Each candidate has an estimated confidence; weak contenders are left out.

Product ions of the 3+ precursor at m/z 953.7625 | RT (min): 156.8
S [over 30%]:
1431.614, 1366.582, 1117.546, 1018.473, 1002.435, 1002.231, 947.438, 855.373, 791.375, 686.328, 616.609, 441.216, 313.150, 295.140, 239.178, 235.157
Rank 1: NTVSHFFNAVPSQPTDDFPADMM(ox)FK (70%); NTVSHFFNAVPSQPTDDFPADM(ox)MFK (20%)
From protein: Protoporphyrinogen oxidase, putative (CT1898, Q8KB91)
Location: 143-167
Organism: Chlorobaculum tepidum
Precursor neutral mass: 2858.266 Da
Matched peaks, taking the likeliest candidate: PSQ-H2O internal (295.140), PSQ internal (313.150), y3 (441.216), b6 (686.328), y7-CH4SO (791.375), y7 (855.373), b8 (947.438), y8 (1002.435), b9 (1018.473), b10 (1117.546)

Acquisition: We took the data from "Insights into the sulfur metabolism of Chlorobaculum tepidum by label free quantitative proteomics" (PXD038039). Taxon: Chlorobaculum tepidum TLS. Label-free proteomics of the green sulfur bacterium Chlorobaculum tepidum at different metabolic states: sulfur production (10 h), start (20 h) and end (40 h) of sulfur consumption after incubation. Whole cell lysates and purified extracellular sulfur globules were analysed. The sample: material: whole cell lysate; time: 40 hours post incubation. The digest was prepared with trypsin. Frag. method: HCD.